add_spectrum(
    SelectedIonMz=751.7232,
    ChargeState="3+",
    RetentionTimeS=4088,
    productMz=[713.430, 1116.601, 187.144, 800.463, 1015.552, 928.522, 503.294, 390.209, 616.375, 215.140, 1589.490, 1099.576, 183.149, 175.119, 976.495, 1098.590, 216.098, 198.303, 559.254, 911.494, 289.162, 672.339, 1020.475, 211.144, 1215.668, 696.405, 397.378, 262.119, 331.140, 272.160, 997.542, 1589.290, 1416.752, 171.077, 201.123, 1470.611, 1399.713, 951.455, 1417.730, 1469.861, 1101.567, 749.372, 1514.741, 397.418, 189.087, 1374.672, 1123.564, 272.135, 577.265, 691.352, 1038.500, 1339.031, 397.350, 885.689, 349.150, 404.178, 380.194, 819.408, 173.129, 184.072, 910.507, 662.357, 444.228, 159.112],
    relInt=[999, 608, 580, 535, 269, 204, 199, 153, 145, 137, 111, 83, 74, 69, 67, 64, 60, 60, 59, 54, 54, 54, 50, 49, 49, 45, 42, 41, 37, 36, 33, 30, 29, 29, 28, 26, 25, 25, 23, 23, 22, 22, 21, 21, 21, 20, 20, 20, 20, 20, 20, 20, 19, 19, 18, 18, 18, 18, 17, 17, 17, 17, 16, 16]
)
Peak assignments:
171.077 internal-TS-H2O
173.129 internal-VT-CO
175.119 y(1)+
183.149 internal-PL-CO
187.144 a(2)+
189.087 internal-TS
201.123 internal-VT
211.144 internal-PL
215.140 b(2)+
216.098 internal-SQ
262.119 internal-FN
272.135 y(2)-NH3+
272.160 b(3)+
289.162 y(2)+
331.140 internal-FNS-H2O
349.150 internal-FNS
390.209 y(3)+
404.178 internal-TSQS
503.294 y(4)+
559.254 b(6)-H2O+
577.265 b(6)+
616.375 y(5)+
672.339 b(7)-H2O+
696.405 y(6)-NH3+
713.430 y(6)+
800.463 y(7)+
819.408 b(8)-H2O+
910.507 y(8)-H2O+
911.494 y(8)-NH3+
928.522 y(8)+
951.455 b(9)+
997.542 y(9)-H2O+
1015.552 y(9)+
1020.475 b(10)-H2O+
1038.500 b(10)+
1098.590 y(10)-H2O+
1099.576 y(10)-NH3+
1116.601 y(10)+
1215.668 y(11)+
1399.713 y(13)-NH3+
1416.752 y(13)+
Best match: TLGSSMLFNSVTSQSPLLTNR - 0.99
PTMs: none | Calculated monoisotopic mass: 2252.1471 Da | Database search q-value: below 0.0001 | Order not fixed by the main ion series: T1-L2, S4-M6, L7-F8

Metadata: Origin (species): Schistosoma mansoni. Conditions of this sample: material: esophageal fragment; time: adult, 45 days after mouse infection. Digestion of the proteins employed trypsin.